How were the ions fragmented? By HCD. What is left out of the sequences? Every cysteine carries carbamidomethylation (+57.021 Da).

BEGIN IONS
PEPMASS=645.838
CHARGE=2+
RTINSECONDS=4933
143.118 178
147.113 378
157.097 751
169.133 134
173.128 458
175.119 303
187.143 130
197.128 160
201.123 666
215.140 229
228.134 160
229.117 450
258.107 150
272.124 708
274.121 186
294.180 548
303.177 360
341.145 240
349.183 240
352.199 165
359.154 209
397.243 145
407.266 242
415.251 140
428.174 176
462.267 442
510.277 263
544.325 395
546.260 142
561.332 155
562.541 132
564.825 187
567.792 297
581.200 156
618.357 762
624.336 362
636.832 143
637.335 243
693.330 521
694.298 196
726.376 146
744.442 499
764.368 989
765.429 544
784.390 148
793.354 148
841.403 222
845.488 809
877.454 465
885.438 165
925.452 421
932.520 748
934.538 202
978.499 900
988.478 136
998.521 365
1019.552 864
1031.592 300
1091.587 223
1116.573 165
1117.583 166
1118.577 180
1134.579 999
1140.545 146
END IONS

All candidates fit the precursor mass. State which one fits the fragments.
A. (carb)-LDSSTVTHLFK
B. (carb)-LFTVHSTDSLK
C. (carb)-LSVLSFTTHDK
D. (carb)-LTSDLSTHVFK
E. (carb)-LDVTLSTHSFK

Answer: A
b and y ions with a match: 14 for A, 4 for B, 4 for C, 5 for D and 8 for E.

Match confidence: 99%
Fragment assignments: 147.113 y1, 157.097 b1, 272.124 b2, 294.180 y2, 341.145 b3-H2O, 352.199 internal THL, 359.154 b3, 407.266 y3, 428.174 b4-H2O, 510.277 y9^2, 544.325 y4, 567.792 y10^2, 636.832 precursor-H2O^2, 744.442 y6, 845.488 y7, 932.520 y8, 1019.552 y9, 1116.573 y10-H2O, 1117.583 y10-H2O iso1, 1118.577 y10-H2O iso2, 1134.579 y10